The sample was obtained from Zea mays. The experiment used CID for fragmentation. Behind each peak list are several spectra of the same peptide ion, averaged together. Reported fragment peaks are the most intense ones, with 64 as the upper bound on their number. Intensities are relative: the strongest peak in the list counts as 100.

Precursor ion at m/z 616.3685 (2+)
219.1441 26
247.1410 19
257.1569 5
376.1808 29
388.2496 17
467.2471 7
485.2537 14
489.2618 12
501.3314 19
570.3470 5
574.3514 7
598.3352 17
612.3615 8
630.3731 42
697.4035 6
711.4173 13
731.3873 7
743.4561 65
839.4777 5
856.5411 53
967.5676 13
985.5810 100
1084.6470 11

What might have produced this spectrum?
FVELLELLQK
Estimated confidence: 99%

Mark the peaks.
985.5810 y8; 743.4561 y6; 856.5411 y7; 630.3731 y5; 376.1808 b3; 219.1441 a2; 247.1410 b2; 501.3314 y4; 388.2496 y3; 485.2537 int(ELLE); 967.5676 y8-H2O; 489.2618 b4; 1084.6470 y9; 612.3615 y5-H2O; 731.3873 b6; 257.1569 y2-H2O

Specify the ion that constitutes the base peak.
m/z 985.5810 is y8: the last 8 residues (ELLELLQK), charge 1+.

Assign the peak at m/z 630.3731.
Ion y5 is the peak at m/z 630.3731: the last 5 residues (ELLQK), charge 1+.

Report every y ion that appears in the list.
y3, y4, y5, y6, y7, y8 and y9.

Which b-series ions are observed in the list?
b2, b3, b4 and b6.